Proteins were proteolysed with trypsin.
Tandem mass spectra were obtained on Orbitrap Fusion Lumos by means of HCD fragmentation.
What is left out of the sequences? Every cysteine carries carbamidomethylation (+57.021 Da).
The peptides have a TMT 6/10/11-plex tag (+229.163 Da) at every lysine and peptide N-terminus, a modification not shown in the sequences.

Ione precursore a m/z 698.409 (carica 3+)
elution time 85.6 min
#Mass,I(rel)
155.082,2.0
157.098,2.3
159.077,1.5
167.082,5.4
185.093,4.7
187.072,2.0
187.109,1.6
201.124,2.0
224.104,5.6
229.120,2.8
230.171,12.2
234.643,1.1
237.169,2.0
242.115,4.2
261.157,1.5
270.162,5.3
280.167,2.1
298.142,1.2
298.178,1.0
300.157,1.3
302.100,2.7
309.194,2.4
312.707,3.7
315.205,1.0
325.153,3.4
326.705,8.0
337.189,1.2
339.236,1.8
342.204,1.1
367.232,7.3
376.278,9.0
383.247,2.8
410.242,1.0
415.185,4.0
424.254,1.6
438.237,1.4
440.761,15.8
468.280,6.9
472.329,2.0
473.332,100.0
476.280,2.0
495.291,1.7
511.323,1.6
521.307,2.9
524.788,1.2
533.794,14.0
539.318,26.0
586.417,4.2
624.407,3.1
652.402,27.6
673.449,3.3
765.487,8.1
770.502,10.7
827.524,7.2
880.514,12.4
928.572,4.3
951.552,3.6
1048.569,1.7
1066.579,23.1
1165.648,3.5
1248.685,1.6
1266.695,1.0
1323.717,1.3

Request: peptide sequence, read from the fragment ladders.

Precursor m/z 698.409, charge 3+, neutral mass 2092.205 Da.

y ions in order from the C-terminus, measured from water plus a proton (19.018):
y1 376.278: +357.260 = K(+229.16)
y2 473.332: +97.054 = P
y3 586.417: +113.085 = L/I
y4 673.449: +87.032 = S
y5 770.502: +97.053 = P
y6 827.524: +57.022 = G
y7 928.572: +101.048 = T
Taking the last y ion from MH+ leaves 1164.64 = a gap (residues unknown)

b series, read from the N-terminus, beginning at a proton (1.007):
b1 367.232: +366.225 = H with the terminal +229.16
b2 468.280: +101.048 = T
b3 539.318: +71.038 = A
b4 652.402: +113.084 = L/I
b5 765.487: +113.085 = L/I
b6 880.514: +115.027 = D
b7 951.552: +71.038 = A
b8 1066.579: +115.027 = D
b9 1165.648: +99.069 = V
b10 1266.695: +101.047 = T
b11 1323.717: +57.022 = G

Match: HTAILDADVTGPSIPK, calculated mass 2092.193 Da. The ladders do not distinguish L from I.

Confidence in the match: high
Annotated peaks:
  376.28 y1 +K
  473.33 y2 +P
  237.17 y2++
  586.42 y3 +I
  673.45 y4 +S
  770.50 y5 +P
  827.52 y6 +G
  928.57 y7 +T
  367.23 b1 +H
  468.28 b2 +T
  234.64 b2++
  539.32 b3 +A
  270.16 b3++
  652.40 b4 +I
  326.71 b4++
  765.49 b5 +L
  383.25 b5++
  880.51 b6 +D
  440.76 b6++
  951.55 b7 +A
  476.28 b7++
  1066.58 b8 +D
  533.79 b8++
  1165.65 b9 +V
  1266.70 b10 +T
  1323.72 b11 +G
  521.31 b3-H2O
  261.16 b3-H2O++
  1048.57 b8-H2O
  524.79 b8-H2O++
  1248.69 b10-H2O
  339.24 a1
  511.32 a3
  624.41 a4
  155.08 int. GP
  157.10 int. PS-CO
  159.08 int. TG
  167.08 int. PS-H2O
  185.09 int. PS
  187.07 int. DA
  201.12 int. VT
  224.10 int. GPS-H2O
  229.12 int. LD
  242.12 int. GPS
  280.17 int. PSI-H2O
  298.18 int. PSI
  300.16 int. LDA
  302.10 int. DAD
  342.20 int. ILD
  415.19 int. LDAD
  230.17 tag ion